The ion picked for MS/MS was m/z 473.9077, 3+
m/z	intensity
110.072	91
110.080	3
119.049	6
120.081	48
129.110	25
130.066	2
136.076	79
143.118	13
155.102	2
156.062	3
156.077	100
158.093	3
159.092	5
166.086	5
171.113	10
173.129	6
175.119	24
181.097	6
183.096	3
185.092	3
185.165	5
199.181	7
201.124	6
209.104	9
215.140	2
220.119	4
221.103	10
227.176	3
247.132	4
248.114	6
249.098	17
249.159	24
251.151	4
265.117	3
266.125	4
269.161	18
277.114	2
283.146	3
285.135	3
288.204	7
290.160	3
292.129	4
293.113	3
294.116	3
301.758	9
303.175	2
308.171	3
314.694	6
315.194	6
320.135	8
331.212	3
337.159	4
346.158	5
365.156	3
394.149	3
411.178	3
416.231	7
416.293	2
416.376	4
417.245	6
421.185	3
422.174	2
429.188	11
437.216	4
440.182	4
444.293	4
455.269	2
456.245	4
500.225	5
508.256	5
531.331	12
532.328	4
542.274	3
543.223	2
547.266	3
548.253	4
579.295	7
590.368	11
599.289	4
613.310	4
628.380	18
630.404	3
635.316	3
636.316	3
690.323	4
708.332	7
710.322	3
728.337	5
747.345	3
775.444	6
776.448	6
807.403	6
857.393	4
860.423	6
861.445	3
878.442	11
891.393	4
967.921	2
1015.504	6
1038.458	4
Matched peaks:
  156.077 y1
  269.161 y2
  416.231 y3
  579.295 y4
  708.332 y5
  807.403 y6
  878.442 y7
  1015.504 y8
  508.256 y8++
  542.274 b4
  613.310 b5
  251.151 y2-H2O
  690.323 y5-H2O
  860.423 y7-H2O
  249.159 a2
  143.118 internal AV-CO
  171.113 internal AV
  209.104 internal HA
  265.117 internal EY-CO
  266.125 internal QH
  292.129 internal YQ
  293.113 internal EY
  308.171 internal HAV
  422.174 internal EYF-H2O
  429.188 internal YQH
  437.216 internal HAVE
  440.182 internal EYF
  500.225 internal YQHA
  110.072 imm H
  120.081 imm F
  136.076 imm Y
Putative IDs: {"LYQHAVEYFLH": 0.99}
PTMs: none | Chemical formula: C69H94N16O17 | Matched intensity: 58% | Bond coverage: 8 of 10 | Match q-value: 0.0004 | Organism: Homo sapiens | Neutral mass: 1418.701 Da | Order taken from the database: L1-Q3

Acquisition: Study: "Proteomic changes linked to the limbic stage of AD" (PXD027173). The specimen is from Homo sapiens. Cryostat sections lysed in SDS/DTT, alkylated, ethanol precipitated; lysines chemically acetylated with NAS-d3 for global/acetylome, or Fe(III)-IMAC phosphopeptide enrichment; tryptic digestion; nanoLC C18 on Q Exactive HF-X, top20 or top15 DDA. Sample details: material: brain tissue, entorhinal cortex; clinical group: Alzheimer's disease (Braak stage III-IV); extract: NAS-d3 chemical acetylation, unenriched peptides (global proteome and acetylome). The digesting enzyme was trypsin. Precursor fragmentation: HCD.